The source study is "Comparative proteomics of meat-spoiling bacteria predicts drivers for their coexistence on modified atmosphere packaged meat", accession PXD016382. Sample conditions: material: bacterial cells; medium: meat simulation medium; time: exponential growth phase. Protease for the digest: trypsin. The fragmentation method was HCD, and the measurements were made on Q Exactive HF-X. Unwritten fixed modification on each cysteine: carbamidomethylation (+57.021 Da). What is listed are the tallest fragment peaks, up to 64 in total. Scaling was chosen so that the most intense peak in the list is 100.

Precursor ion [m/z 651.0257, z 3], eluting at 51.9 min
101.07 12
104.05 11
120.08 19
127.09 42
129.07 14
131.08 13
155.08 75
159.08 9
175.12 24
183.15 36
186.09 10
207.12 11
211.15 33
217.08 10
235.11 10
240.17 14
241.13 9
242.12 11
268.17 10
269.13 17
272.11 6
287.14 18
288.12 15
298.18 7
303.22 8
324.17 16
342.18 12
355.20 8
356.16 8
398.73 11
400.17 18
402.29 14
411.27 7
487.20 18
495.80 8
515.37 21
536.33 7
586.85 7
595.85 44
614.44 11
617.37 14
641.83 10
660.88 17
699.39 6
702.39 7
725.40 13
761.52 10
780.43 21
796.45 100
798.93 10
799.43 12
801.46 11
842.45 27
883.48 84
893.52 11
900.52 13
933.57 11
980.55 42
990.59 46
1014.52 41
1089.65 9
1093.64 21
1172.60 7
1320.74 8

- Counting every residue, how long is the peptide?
  19 residues long.

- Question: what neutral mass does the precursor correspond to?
  Evaluating 3 × (m/z − 1.00728) gives 1950.055 Da.

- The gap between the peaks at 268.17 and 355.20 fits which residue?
  The spacing comes out at 87.03. That corresponds to serine (S), residue mass 87.03.

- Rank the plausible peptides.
  1) GPISFESGSVGGDFVIVKR - confident, 99%

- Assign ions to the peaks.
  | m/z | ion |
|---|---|
| 120.08 | imm(F) |
| 127.09 | a2 |
| 155.08 | b2 |
| 175.12 | y1 |
| 240.17 | a3 |
| 268.17 | b3 |
| 298.18 | internal PIS |
| 303.22 | y2 |
| 355.20 | b4 |
| 402.29 | y3 |
| 495.80 | y9^2 |
| 515.37 | y4 |
| 536.33 | y10-18^2 |
| 614.44 | y5 |
| 617.37 | y12^2 |
| 660.88 | y13^2 |
| 725.40 | y14^2 |
| 761.52 | y6 |
| 798.93 | y15^2 |
| 799.43 | y15^2 iso1 |
| 842.45 | y16^2 |
| 933.57 | y8 |
| 990.59 | y9 |
| 1089.65 | y10 |
| 1320.74 | y13 |

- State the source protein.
  Glutamate--tRNA ligase (gltX, A0AAW8RAL4, Carnobacterium divergens), residues 173 to 191.

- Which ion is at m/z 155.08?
  The peak at m/z 155.08 comes from b2, that is, the first 2 residues (GP), charge 1+.

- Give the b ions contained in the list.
  b2, b3 and b4.

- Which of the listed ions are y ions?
  y1, y2, y3, y4, y5, y6, y8, y9, y10, y12, y13, y14, y15 and y16.